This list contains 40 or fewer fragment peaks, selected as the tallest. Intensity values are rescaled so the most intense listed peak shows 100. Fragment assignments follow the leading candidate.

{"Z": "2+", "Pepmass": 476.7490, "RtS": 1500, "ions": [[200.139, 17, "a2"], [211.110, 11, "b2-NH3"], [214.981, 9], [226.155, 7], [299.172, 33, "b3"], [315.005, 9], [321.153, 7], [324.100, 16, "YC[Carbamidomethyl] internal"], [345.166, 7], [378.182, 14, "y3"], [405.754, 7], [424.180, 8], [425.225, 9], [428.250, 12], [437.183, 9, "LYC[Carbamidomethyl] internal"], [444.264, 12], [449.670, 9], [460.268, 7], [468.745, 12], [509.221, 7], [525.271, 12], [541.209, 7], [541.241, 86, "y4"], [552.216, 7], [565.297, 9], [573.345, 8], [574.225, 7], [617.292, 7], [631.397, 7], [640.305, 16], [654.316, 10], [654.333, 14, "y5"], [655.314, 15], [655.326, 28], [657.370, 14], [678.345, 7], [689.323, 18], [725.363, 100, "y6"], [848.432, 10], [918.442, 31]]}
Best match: NIALYC[Carbamidomethyl]AK (very strong)
Calculated mass: 951.4848 Da
Explained intensity: 47%
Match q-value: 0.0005
Taxon: Caulobacter vibrioides
Precursor neutral mass: 951.483 Da
Order not fixed by the main ion series: N1-I2, C6-K8

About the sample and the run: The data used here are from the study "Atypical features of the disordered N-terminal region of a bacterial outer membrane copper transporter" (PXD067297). Derived from Caulobacter vibrioides NA1000. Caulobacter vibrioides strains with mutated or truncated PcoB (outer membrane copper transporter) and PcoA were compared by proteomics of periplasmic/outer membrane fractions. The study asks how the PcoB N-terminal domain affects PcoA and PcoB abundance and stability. The peptides result from digestion with trypsin. Spectrometer: timsTOF Pro.